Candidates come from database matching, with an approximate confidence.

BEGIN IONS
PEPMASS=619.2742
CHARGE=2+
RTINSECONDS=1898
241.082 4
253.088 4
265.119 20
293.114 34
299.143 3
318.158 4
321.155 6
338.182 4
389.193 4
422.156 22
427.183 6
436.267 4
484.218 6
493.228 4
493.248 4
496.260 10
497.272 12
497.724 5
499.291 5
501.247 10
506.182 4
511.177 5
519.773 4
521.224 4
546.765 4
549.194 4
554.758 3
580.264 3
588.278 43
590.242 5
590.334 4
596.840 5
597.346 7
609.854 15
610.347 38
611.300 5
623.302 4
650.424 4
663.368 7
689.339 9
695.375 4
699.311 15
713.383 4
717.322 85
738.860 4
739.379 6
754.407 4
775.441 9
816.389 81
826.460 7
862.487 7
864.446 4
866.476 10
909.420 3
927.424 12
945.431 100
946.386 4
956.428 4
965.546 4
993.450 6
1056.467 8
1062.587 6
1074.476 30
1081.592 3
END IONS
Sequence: not identified
Observed mass: 1236.534 Da

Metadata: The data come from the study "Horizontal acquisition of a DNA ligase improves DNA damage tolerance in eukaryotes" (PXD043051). Organism: Adineta vaga. The sample: material: whole animal soluble protein extract. Digest: trypsin. Acquired on timsTOF Pro.